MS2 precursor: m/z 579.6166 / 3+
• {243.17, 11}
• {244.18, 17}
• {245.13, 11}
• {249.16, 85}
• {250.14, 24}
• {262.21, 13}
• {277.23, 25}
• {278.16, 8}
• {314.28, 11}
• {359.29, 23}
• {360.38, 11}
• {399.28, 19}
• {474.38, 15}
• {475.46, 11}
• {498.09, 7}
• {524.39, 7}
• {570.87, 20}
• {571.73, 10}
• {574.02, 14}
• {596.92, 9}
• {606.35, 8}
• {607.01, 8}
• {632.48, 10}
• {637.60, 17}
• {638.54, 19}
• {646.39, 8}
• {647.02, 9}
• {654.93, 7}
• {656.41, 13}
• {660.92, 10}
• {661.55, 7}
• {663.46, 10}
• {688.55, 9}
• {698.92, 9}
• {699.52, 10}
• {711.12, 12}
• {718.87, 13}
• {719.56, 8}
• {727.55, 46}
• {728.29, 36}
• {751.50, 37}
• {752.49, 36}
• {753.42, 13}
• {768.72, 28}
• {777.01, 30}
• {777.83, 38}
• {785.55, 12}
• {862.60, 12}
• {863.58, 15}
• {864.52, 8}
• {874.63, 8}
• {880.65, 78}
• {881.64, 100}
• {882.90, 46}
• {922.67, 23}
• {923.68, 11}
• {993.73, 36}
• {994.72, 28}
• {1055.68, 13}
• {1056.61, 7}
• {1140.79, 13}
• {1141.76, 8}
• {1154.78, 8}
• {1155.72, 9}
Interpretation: AIVGANAFAHESGIHQD, probability 99%
Share of listed intensity explained: 27%
Precursor neutral mass: 1735.828 Da
Cleavage: one end was not made by the enzyme
Marked peaks:
| m/z | ion |
|---|---|
| 262.21 | y2 |
| 399.28 | y3 |
| 570.87 | y10(2+) |
| 574.02 | parent-H2O(3+) |
| 606.35 | y11(2+) |
| 638.54 | y6-H2O |
| 656.41 | y6 |
| 663.46 | y12(2+) |
| 698.92 | y13(2+) |
| 727.55 | y14(2+) |
| 777.01 | y15(2+) |
| 785.55 | y7 |
| 922.67 | y8 |
| 923.68 | y8 13C |
| 993.73 | y9 |
| 994.72 | y9 13C |
| 1140.79 | y10 |
| 1141.76 | y10 13C |

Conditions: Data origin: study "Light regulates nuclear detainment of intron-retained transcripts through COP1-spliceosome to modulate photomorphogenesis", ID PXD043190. Organism of origin: Arabidopsis thaliana. The sample: genotype: DCS4 overexpression (Flag tag); treatment: immunoprecipitation bait DCS4 (Flag tag). Digestion protease: trypsin. Instrument: Orbitrap Fusion, HCD. Fragment tolerance: 0.5 m/z.